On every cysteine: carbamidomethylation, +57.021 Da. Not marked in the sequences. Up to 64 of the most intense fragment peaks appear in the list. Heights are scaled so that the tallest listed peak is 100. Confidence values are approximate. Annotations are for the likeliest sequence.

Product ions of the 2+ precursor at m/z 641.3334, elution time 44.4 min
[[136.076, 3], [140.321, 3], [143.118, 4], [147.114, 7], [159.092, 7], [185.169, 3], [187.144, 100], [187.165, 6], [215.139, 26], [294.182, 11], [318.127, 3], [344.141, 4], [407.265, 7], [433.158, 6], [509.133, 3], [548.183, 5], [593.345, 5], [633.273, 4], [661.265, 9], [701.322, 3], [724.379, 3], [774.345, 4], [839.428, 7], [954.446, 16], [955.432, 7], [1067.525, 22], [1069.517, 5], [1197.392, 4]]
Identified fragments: y1 +K (147.11), y2 +F (294.18), y3 +I (407.27), y4 +W (593.35), y5 +M (724.38), y7 +DD (954.45), y8 +L (1067.53), b2 +TL (215.14), a2 (187.14), internal MW (318.13), internal DMW (433.16), internal DDMW (548.18), W immonium (159.09)
Proposed peptide: TLLDDMWIFK (near certain)
Modified residues: none
Error: +3.7 ppm
Cleavages seen: 7 of 9
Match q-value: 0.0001
Precursor neutral mass: 1280.652 Da

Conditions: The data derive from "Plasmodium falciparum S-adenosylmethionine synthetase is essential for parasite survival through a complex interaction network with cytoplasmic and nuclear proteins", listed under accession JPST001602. Sample details: organism: Plasmodium falciparum; strain: NF54; extract: streptavidin pull-down of biotinylated proteins; method: nanoLC-MS/MS Orbitrap Exploris 480 DDA positive mode. Protein digestion was performed with trypsin. Acquired with HCD fragmentation.